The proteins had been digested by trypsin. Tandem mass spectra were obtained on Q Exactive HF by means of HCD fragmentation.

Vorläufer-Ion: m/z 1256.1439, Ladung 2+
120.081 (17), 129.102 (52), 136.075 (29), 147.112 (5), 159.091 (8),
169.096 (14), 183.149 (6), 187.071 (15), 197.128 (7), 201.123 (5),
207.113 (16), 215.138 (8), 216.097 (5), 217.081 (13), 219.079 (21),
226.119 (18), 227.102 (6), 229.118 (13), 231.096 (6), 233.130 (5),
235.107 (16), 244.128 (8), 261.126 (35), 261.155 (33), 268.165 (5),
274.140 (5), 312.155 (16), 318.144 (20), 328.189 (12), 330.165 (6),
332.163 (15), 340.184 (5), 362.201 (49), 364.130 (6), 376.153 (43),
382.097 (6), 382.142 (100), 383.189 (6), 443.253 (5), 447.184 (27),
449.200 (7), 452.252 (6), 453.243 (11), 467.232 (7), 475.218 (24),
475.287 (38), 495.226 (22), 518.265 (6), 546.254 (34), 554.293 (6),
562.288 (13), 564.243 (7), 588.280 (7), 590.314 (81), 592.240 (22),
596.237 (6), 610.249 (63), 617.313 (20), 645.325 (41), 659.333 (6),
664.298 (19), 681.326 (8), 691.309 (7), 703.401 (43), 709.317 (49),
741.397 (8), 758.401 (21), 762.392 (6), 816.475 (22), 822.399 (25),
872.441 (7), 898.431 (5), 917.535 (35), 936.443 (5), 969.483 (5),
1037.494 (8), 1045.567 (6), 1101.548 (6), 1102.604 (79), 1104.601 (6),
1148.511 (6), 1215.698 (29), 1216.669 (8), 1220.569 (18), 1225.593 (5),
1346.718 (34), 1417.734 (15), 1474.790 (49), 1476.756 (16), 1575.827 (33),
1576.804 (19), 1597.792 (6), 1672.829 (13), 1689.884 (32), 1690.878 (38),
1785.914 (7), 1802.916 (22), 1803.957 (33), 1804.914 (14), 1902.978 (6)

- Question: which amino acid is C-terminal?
  Lysine, i.e. K.

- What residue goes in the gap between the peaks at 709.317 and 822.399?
  Gap 113.082: leucine or isoleucine (L/I), residue mass 113.084.

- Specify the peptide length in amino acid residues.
  Peptide length = 23 residues.

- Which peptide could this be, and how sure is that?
  YAM(+15.99)LDVLNTGAMIGQTLIDLTNK 0.99

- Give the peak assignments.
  {"b3": 382.142, "y5": 590.314, "y10": 1102.604, "b5": 610.249, "y1-H2O": 129.102, "y14": 1474.790, "b6": 709.317, "y3": 362.201, "M(+15.99)LD internal": 376.153, "y6": 703.401, "b6-CH4SO": 645.325, "y4": 475.287, "y16 isotope": 1690.878, "M(+15.99)L internal": 261.126, "y8": 917.535, "y12": 1346.718, "b5-CH4SO": 546.254, "y2": 261.155, "y15": 1575.827, "y16": 1689.884, "immonium Y": 136.075, "y11": 1215.698, "b7": 822.399, "M(+15.99)LDV internal": 475.218, "b5-H2O": 592.240, "y7": 816.475, "b4": 495.226, "AM(+15.99) internal": 219.079, "b7-CH4SO": 758.401, "b3-CH4SO": 318.144, "DLT-H2O internal": 312.155, "a2": 207.113, "b2": 235.107, "AM(+15.99)L internal": 332.163, "LD internal": 229.118, "y16-NH3": 1672.829, "a6": 681.326, "y2-NH3": 244.128, "b9": 1037.494, "TL internal": 215.138, "TL-H2O internal": 197.128, "y17-NH3": 1785.914, "b6-H2O": 691.309, "a4": 467.232, "DLT internal": 330.165, "b11-NH3": 1148.511, "b11-CH4SO": 1101.548, "b3-H2O": 364.130, "LD-CO internal": 201.123, "y1": 147.112, "M(+15.99)L-CO internal": 233.130, "NT internal": 216.097, "b8": 936.443}

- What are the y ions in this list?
  y1, y2, y3, y4, y5, y6, y7, y8, y10, y11, y12, y14, y15 and y16.

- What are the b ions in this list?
  b2, b3, b4, b5, b6, b7, b8 and b9.

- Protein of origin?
  Vitellogenin-3 (Yp3, P06607), residues 210 to 232 (other genes whose proteins hold it: 1).

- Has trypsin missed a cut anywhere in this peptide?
  None were missed.